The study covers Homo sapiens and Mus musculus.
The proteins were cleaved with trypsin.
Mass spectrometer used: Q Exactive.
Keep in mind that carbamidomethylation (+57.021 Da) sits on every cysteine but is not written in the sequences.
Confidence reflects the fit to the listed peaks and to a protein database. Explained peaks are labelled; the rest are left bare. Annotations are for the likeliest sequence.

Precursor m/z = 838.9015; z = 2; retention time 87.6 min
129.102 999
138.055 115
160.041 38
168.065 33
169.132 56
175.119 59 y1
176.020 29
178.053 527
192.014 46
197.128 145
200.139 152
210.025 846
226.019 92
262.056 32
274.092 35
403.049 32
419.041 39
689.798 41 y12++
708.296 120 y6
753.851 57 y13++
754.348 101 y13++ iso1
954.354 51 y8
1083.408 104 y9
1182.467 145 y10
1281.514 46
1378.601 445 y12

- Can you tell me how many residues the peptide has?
  The peptide has 15 residues.

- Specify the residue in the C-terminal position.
  It is arginine (R).

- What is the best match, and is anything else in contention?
  VAKPVVEMDGDEMTR [0.99]

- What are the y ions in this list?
  y1, y6, y8, y9, y10, y12 and y13.

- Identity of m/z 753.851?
  m/z 753.851 is y13++: the last 13 residues (KPVVEMDGDEMTR), charge 2+.